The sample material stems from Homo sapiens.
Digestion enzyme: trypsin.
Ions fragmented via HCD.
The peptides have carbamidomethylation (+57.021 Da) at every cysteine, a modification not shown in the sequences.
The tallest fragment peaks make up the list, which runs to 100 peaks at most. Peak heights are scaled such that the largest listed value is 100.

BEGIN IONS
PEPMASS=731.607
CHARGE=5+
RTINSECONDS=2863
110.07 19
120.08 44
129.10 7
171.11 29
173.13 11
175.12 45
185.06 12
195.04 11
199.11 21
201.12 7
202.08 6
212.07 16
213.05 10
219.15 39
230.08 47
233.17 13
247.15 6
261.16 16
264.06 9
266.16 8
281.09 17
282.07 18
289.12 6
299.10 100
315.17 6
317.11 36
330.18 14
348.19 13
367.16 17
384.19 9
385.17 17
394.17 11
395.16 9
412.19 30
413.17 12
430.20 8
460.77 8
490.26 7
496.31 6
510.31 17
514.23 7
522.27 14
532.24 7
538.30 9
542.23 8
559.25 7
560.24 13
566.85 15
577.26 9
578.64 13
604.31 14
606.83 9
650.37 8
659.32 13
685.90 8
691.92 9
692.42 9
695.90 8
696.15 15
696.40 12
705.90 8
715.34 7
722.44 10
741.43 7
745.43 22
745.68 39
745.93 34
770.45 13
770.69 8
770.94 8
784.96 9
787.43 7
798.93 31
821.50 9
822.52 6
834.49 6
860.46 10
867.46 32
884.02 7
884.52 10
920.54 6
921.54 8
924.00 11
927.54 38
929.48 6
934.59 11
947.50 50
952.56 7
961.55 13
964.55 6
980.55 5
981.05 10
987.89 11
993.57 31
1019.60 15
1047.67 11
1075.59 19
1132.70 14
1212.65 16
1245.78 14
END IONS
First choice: DNSLFVPTPVQRGALVLIHGEVVHKSKQNLSDR - near certain, 99%
Mods: none
Calculated mass: 3652.9802 Da
Explained intensity: 60%
Source protein: Phytanoyl-CoA dioxygenase domain-containing protein 1 (PHYHD1, Q5SRE7)
Precursor neutral mass: 3652.999 Da
Stretches of unproven order: D1-N2, P7-T8, P9-V16, G20-E21, K27-Q28, L30-D32
Fragment ions: 110.07 is imm. H | 120.08 is imm. F | 171.11 is int. PT-CO | 173.13 is int. SL-CO | 175.12 is y1 | 199.11 is int. PT | 201.12 is int. SL | 202.08 is a2 | 212.07 is b2-H2O | 213.05 is b2-NH3 | 219.15 is int. FV-CO | 230.08 is b2 | 233.17 is int. LF-CO | 247.15 is int. FV | 261.16 is int. LF | 266.16 is int. HK | 289.12 is a3 | 299.10 is b3-H2O | 315.17 is int. NSL | 317.11 is b3 | 330.18 is int. SLF-H2O | 348.19 is int. SLF | 412.19 is b4-H2O | 413.17 is b4-NH3 | 430.20 is b4 | 490.26 is y4 | 538.30 is y9²⁺ | 559.25 is b5-H2O | 560.24 is b5-NH3 | 577.26 is b5 | 578.64 is y15³⁺ | 604.31 is y5 | 606.83 is y10²⁺ | 705.90 is y12²⁺ | 715.34 is y6-NH3 | 798.93 is y14²⁺ | 860.46 is y7 | 867.46 is y15²⁺ | 924.00 is y16²⁺ | 927.54 is y25³⁺ | 929.48 is y8-H2O | 947.50 is y8 | 980.55 is y17²⁺ | 981.05 is y17²⁺+i | 993.57 is y27³⁺ | 1075.59 is y9 | 1212.65 is y10